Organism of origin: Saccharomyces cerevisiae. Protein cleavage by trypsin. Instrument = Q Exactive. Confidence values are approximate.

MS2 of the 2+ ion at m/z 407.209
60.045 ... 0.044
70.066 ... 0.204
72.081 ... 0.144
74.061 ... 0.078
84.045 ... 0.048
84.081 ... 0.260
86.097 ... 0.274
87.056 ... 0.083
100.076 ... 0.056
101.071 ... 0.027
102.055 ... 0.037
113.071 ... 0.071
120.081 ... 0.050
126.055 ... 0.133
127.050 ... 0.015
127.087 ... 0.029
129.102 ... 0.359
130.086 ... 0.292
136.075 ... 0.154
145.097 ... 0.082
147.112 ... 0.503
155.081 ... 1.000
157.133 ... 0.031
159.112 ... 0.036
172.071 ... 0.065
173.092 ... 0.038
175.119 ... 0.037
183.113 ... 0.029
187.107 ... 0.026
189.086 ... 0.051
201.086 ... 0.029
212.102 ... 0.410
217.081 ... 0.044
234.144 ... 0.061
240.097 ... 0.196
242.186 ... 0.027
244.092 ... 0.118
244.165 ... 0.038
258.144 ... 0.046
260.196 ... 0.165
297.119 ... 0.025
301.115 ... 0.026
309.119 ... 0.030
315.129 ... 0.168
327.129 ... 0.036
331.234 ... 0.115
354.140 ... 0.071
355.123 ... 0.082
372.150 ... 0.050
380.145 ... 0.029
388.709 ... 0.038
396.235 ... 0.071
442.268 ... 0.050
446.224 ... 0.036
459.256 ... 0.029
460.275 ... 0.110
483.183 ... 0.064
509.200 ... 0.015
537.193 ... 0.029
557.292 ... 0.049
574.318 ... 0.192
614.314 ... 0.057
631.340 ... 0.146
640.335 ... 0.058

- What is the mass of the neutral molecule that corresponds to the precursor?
  Applying (m/z − 1.00728) × 2 yields 812.403 Da.

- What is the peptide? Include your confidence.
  {"SHEEAIK": "90%"}

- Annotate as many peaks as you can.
  147.112 -> y1, 129.102 -> y1-H2O, 130.086 -> y1-NH3, 86.097 -> imm. L/I, 84.081 -> imm. K-NH3, 260.196 -> y2, 331.234 -> y3, 460.275 -> y4, 354.140 -> b3, 483.183 -> b4, 442.268 -> y4-H2O, 84.045 -> imm. E-H2O, 60.045 -> a1, 102.055 -> imm. E, 242.186 -> y2-H2O

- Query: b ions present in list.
  b3 and b4.

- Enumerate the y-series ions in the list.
  y1, y2, y3 and y4.

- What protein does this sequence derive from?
  Iron-sulfur assembly protein 1 (ISA1, Q07821), residues 102 to 108.

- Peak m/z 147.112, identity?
  Ion: y1. m/z: 147.112. Corresponds to the last residue (K), charge 1+.